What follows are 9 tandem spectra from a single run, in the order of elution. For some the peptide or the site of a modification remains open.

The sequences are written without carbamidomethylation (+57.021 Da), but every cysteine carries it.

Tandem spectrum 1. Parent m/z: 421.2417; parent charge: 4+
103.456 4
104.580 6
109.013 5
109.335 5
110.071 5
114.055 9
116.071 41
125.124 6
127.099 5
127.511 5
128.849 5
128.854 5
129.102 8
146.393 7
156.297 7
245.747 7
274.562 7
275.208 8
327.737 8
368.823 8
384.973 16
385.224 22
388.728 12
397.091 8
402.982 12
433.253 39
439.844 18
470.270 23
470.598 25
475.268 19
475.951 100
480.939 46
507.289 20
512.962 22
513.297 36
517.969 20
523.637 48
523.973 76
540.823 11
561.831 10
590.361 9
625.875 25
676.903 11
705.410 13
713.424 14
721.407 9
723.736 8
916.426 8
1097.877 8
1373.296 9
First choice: not identified
Neutral mass: 1680.938 Da

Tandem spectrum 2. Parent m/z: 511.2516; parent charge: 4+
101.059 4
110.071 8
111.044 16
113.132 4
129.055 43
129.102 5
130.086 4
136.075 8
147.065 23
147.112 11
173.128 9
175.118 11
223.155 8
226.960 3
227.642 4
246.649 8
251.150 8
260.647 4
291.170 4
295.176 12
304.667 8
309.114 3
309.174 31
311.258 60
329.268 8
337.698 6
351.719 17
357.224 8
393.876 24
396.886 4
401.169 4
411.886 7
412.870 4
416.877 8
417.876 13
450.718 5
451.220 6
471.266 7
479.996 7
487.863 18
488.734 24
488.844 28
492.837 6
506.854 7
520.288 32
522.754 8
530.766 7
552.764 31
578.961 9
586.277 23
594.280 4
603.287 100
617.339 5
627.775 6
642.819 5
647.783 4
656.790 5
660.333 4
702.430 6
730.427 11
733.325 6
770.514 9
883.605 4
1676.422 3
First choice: unassigned
Neutral mass: 2040.977 Da

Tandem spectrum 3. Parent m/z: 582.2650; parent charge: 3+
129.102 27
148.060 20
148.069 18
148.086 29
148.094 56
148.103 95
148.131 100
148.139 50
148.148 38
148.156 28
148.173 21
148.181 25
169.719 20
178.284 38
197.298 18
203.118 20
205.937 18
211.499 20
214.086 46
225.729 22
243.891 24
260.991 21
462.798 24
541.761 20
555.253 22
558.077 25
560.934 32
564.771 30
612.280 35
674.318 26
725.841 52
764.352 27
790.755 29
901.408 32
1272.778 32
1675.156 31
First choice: FM[+15.9949]NLANHHAMWNSR
Match probability: 0.90
Matched intensity: 15%
Protein's organism: Homo sapiens
Neutral mass: 1743.773 Da
Stretches of unproven order: F1-M2, N3-L4, A5-H7, A9-R14
Explained peaks: 560.93 precursor-CH4SO+++; 612.28 y(10)++; 725.84 y(12)++; 764.35 y(6); 901.41 y(7)

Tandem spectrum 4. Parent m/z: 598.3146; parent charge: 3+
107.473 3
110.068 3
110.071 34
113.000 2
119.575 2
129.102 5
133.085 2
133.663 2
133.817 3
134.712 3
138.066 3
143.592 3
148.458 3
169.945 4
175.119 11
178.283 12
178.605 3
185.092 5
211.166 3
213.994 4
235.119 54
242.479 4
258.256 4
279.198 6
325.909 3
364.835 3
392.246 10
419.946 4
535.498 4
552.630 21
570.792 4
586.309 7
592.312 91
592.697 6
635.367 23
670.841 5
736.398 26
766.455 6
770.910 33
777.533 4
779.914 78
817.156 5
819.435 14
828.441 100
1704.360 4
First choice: HPSSDSVAQTPELLRR
Match probability: 0.90
Matched intensity: 81%
Protein's organism: Homo sapiens
Neutral mass: 1791.922 Da
Stretches of unproven order: S4-D5, S6-T10, P11-E12, L13-R15
Explained peaks: 110.07 imm. H; 175.12 y(1); 185.09 int PS; 235.12 b(2); 279.20 y(4)++; 392.25 y(6)++; 552.63 y(15)+++; 592.31 precursor-H2O+++; 635.37 y(11)++; 736.40 y(13)++; 766.46 y(6)-NH3; 770.91 y(14)-H2O++; 779.91 y(14)++; 819.44 y(15)-H2O++; 828.44 y(15)++

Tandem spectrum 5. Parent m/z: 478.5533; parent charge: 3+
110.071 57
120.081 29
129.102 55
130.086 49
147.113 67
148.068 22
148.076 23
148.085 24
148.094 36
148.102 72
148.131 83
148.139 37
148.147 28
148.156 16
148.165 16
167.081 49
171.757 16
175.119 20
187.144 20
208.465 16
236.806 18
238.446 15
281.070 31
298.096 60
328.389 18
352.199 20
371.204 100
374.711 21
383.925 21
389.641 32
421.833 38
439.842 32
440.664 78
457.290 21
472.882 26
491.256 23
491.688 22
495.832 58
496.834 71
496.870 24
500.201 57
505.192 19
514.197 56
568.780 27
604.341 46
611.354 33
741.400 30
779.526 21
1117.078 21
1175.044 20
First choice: CHLCDHGFFLK
Match probability: 0.95
Matched intensity: 32%
Protein's organism: Homo sapiens
Neutral mass: 1432.638 Da
Stretches of unproven order: C1-H2, L3-D5, F9-L10
Explained peaks: 110.07 imm. H; 120.08 imm. F; 129.10 y(1)-H2O; 130.09 y(1)-NH3; 147.11 y(1); 298.10 b(2); 374.71 y(6)++; 440.66 b(7)++; 472.88 precursor-NH3+++; 505.19 b(8)-H2O++; 514.20 b(8)++; 568.78 y(9)++; 611.35 y(5)

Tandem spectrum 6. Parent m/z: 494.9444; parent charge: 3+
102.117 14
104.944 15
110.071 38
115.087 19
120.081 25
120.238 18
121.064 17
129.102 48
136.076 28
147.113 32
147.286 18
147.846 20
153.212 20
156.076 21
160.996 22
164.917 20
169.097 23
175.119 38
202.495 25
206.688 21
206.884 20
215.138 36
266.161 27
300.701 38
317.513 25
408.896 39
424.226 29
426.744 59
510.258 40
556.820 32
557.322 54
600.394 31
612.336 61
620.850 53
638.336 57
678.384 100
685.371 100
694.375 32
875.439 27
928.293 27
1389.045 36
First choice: IEQFIHDVGLRR
Match probability: 0.95
Matched intensity: 36%
Protein's organism: Homo sapiens
Neutral mass: 1481.811 Da
Stretches of unproven order: F4-I5, H6-D7, V8-R11
Explained peaks: 110.07 imm. H; 120.08 imm. F; 175.12 y(1); 215.14 a(2); 300.70 y(5)++; 426.74 y(7)++; 556.82 y(9)++; 600.39 y(5); 612.34 y(10)-NH3++; 620.85 y(10)++; 685.37 y(11)++

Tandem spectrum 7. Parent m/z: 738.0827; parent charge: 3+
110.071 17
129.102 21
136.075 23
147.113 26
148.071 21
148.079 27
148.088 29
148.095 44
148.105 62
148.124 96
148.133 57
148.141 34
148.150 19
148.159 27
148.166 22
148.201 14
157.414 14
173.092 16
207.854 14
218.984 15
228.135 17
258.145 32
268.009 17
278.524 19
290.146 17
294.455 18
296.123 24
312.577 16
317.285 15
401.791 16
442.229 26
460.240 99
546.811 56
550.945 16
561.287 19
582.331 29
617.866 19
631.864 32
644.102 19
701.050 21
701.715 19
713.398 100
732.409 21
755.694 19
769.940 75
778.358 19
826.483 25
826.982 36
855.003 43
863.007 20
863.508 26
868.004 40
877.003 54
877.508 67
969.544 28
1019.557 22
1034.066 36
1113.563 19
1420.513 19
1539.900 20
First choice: RREPIPSLEAIYLLSPTEK
Match probability: 0.90
Matched intensity: 34%
Protein's organism: Homo sapiens
Neutral mass: 2211.226 Da
Stretches of unproven order: R1-P6, S7-I11, S15-E18
Explained peaks: 129.10 y(1)-H2O; 136.08 imm. Y; 147.11 y(1); 148.11 b(2)-H2O++; 258.15 y(2)-H2O; 561.29 y(5); 631.86 b(11)++; 713.40 b(12)++; 732.41 y(13)++; 769.94 b(13)++; 826.48 b(14)++; 826.98 b(14)++ isotope; 877.00 y(16)-H2O++; 877.51 y(16)-H2O++ isotope; 1019.56 y(18)-H2O++

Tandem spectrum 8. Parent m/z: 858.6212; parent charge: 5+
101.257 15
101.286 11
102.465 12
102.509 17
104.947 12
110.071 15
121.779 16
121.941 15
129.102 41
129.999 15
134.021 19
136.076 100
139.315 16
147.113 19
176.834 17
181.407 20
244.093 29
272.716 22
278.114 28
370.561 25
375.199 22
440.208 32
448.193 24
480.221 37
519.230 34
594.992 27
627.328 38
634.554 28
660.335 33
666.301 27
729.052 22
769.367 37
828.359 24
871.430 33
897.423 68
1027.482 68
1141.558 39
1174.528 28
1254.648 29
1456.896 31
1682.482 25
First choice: no confident match
Neutral mass: 4288.070 Da

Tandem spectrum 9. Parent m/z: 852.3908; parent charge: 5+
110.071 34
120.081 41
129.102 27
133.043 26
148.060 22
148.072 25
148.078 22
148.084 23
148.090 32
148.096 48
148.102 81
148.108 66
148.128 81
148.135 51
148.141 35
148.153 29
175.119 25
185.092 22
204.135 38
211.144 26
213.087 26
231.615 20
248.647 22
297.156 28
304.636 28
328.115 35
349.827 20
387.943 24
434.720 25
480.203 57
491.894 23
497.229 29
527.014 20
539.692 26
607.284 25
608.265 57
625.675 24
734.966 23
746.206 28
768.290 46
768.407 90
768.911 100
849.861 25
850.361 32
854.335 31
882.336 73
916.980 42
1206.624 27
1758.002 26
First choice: unknown
Neutral mass: 4256.918 Da

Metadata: The sample is from Homo sapiens. Conditions of this sample: run type: fraction series; material: purified dynactin complex from brain; treatment: BS3 crosslinking; dose: 1.5 mM BS3; time: 2 hours crosslinking at 4 °C; extract: strong cation exchange crosslink enrichment; fraction: SCX fractions 22-23. Cleaved with trypsin. Tandem mass spectra were obtained on Orbitrap Fusion Lumos.